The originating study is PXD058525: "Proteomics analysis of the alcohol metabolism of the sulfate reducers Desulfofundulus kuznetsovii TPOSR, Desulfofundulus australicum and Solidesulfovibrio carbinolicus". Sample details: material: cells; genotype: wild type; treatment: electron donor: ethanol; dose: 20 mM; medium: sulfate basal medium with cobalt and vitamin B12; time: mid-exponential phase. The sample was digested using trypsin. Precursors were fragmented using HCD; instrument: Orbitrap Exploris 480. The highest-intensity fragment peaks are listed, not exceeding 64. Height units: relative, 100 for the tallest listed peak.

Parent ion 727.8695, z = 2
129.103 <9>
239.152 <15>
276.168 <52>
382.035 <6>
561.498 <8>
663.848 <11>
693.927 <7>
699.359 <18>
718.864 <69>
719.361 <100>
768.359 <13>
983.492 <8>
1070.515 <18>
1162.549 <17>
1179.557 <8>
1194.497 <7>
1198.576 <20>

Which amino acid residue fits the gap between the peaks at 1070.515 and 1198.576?
The gap is 128.061, which matches glutamine (Q), residue mass 128.059.

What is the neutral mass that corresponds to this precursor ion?
1453.724 Da. Working: subtract the proton mass 1.00728 from the m/z, then multiply by 2.

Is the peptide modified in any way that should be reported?
No, none to report.

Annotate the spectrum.
719.361 parent-NH3++, 718.864 parent-H2O++, 276.168 y2, 1198.576 y10, 1070.515 y9, 1162.549 b10-NH3, 239.152 b2-H2O, 768.359 y6, 663.848 y11++, 983.492 y8, 1179.557 b10

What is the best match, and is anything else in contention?
QKQSSKTEFDTR - 99%

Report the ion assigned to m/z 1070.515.
m/z 1070.515 is labelled y9, which refers to the last 9 residues (SSKTEFDTR), charge 1+.